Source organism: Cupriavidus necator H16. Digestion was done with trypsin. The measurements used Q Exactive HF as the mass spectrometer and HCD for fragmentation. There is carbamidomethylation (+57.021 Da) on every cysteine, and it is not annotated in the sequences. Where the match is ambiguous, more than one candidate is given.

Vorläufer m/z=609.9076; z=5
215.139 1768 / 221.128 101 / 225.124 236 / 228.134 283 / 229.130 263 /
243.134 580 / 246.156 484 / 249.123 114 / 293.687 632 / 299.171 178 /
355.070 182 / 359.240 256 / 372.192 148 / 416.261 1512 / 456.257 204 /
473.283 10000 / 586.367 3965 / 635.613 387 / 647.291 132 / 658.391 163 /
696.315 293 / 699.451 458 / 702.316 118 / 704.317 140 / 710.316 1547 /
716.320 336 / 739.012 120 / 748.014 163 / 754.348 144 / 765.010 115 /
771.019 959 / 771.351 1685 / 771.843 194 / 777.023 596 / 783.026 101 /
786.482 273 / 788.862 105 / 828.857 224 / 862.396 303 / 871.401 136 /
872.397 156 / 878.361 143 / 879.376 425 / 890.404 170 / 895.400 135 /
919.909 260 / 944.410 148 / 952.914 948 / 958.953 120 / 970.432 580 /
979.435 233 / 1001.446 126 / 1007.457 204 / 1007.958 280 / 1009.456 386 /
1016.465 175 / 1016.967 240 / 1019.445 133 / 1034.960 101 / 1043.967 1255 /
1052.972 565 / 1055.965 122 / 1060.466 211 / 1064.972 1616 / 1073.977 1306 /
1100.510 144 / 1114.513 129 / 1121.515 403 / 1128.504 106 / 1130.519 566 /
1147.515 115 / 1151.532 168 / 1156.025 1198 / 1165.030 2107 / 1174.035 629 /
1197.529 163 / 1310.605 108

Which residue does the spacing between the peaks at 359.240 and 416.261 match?
Here the gap is 57.021, a match for glycine (G) with its residue mass of 57.021.

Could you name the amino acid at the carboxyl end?
R = arginine.

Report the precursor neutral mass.
Take the m/z, subtract 1.00728, multiply what remains by 5, and you get 3044.502 Da.

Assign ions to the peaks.
y(2) +AR (246.16), y(3) +L (359.24), y(4) +G (416.26), y(5) +G (473.28), y(6) +I (586.37), y(6)^2 (293.69), y(7) +I (699.45), y(8) +S (786.48), b(2) +EI (243.13), b(7) (890.40), b(8) +E (1019.45), b(16)^2 (958.95), b(17)^2 +D (1016.47), b(18)^2 +D (1073.98), b(18)^3 (716.32), b(19)^2 +L (1130.52), b(20)^2 +S (1174.04), b(20)^3 (783.03), y(2)-17 (229.13), y(5)-17 (456.26), b(2)-18 (225.12), b(3)-18 (372.19), b(7)-18 (872.40), b(8)-18 (1001.45), b(9)-18 (1114.51), b(17)-18^2 (1007.46), b(17)-17^2 (1007.96), b(18)-18^2 (1064.97), b(19)-18^2 (1121.52), b(20)-18^2 (1165.03), a(2) (215.14), int. FT-28 (221.13), int. IGG (228.13), int. FT (249.12), int. GGLA (299.17), b(17)^2 M+1 (1016.97)

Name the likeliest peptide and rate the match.
- EIFTDFHELHGDRTFADDLSIIGGLAR (0.99)

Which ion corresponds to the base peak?
Peak at m/z 473.283, assigned y(5): the last 5 residues (GGLAR), charge 1+.

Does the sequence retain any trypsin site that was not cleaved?
1 left uncut: after R13.

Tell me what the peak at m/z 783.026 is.
Peak at m/z 783.026, assigned b(20)^3: the first 20 residues (EIFTDFHELHGDRTFADDLS), charge 3+.